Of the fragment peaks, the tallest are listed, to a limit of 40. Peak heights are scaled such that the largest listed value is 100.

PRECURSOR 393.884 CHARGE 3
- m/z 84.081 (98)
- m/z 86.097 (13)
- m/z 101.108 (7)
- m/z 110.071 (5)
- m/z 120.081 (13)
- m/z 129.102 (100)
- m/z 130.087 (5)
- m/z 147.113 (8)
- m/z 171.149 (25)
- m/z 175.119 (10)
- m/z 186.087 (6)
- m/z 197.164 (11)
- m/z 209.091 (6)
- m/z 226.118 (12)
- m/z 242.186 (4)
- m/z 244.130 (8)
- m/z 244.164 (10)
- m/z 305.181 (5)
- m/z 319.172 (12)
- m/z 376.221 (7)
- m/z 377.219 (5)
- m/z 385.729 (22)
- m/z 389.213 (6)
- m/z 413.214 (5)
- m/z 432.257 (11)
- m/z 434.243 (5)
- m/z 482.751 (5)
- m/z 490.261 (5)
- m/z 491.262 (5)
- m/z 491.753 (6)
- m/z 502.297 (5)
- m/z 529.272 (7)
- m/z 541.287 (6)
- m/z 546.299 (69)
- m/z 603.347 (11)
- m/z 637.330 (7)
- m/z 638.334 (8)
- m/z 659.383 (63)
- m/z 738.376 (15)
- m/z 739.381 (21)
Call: VVDKTFNAGTK
Estimated confidence: secure
Modifications: none | Chemical formula: C52H86N14O17 | Calculated mass: 1178.6295 Da | Intensity explained: 47% | Backbone bonds with an ion: 6 of 10 | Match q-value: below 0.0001 | Organism: Amycolatopsis mediterranei | Precursor neutral mass: 1178.630 Da | Residues the ladder does not order: V1-K4, G9-T10
Peak assignments: [(147.113, "y1"), (305.181, "y3"), (376.221, "y4"), (490.261, "y5"), (637.330, "y6"), (319.172, "y6 2+"), (738.376, "y7"), (129.102, "y1-H2O"), (130.087, "y1-NH3"), (171.149, "a2"), (84.081, "immonium K-NH3"), (101.108, "immonium K"), (120.081, "immonium F")]

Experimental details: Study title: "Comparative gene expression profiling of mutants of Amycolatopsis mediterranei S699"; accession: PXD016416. The sample is from Amycolatopsis mediterranei S699. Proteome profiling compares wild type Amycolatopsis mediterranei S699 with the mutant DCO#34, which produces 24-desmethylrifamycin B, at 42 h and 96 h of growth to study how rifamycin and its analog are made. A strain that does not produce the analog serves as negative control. The sample: material: cells. The peptides result from digestion with trypsin. The mass spectrometer was Q Exactive.